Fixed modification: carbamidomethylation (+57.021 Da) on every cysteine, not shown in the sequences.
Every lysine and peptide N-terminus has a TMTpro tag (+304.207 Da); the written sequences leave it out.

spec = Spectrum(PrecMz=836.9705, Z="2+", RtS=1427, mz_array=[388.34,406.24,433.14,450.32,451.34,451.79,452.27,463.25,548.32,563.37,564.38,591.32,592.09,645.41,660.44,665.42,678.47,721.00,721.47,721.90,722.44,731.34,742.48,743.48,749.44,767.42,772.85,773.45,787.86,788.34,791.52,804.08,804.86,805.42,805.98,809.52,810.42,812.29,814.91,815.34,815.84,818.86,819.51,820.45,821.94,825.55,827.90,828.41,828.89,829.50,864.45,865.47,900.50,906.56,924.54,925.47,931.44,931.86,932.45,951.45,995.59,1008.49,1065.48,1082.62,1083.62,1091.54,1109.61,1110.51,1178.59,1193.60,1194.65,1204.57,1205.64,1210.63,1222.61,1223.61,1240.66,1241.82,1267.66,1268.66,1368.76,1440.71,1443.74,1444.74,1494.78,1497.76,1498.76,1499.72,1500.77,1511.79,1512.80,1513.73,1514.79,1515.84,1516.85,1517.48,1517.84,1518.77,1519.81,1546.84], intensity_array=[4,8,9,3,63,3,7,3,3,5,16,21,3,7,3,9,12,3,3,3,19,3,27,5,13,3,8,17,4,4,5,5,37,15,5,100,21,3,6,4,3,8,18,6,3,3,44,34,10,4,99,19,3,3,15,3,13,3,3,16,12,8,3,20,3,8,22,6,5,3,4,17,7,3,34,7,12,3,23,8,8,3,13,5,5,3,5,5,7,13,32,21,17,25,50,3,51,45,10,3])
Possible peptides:
  TGQSADSGTIK (0.99)
Modified residues: only the fixed ones; Mass error: -1.4 ppm; Share of listed intensity explained: 51%; Bonds covered: 10 of 10; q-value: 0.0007; Protein match: Golgi-associated PDZ and coiled-coil motif-containing protein (GOPC, Q9HD26); Position in protein: 137-147; Taxon: Homo sapiens; Order not fixed by the main ion series: none
Identified fragments: b1 = 406.24, y1 = 451.34, b2 = 463.25, a3 = 563.37, y2 = 564.38, b3 = 591.32, b4-H2O = 660.44, y3 = 665.42, b4 = 678.47, a5 = 721.47, y4 = 722.44, b5-H2O = 731.34, b5 = 749.44, y5-H2O = 791.52, y5 = 809.52, y5 M+1 = 810.42, prec-H2O^2 = 827.90, b6 = 864.45, b6 M+1 = 865.47, y6-H2O = 906.56, y6 = 924.54, y6 M+1 = 925.47, b7 = 951.45, y7 = 995.59, b8 = 1008.49, y8 = 1082.62, y8 M+1 = 1083.62, b9-H2O = 1091.54, b9 = 1109.61, b9 M+1 = 1110.51, y9-NH3 = 1193.60, a10 = 1194.65, b10-H2O = 1204.57, y9 = 1210.63, b10 = 1222.61, b10 M+1 = 1223.61, y10 = 1267.66, y10 M+1 = 1268.66

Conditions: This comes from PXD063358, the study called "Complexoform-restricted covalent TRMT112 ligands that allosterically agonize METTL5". The sample was obtained from Homo sapiens. Recorded for this sample: strain: Ramos; material: cells; extract: streptavidin enrichment of probe-labelled proteins (protein-directed ABPP); method: TMT multiplex, MS3, Orbitrap; multiplexed conditions: DMSO or competitors FWG-1A, FWG-1B, FWG-2A, FWG-2B (50 µM, 3 h) followed by alkyne probes FWG-3A, FWG-3B, FWG-4A, FWG-4B (10 µM, 1 h); fraction: 06. The digesting enzyme was trypsin. The peptide ions were fragmented by CID. Fragment m/z values are accurate only to about 0.5.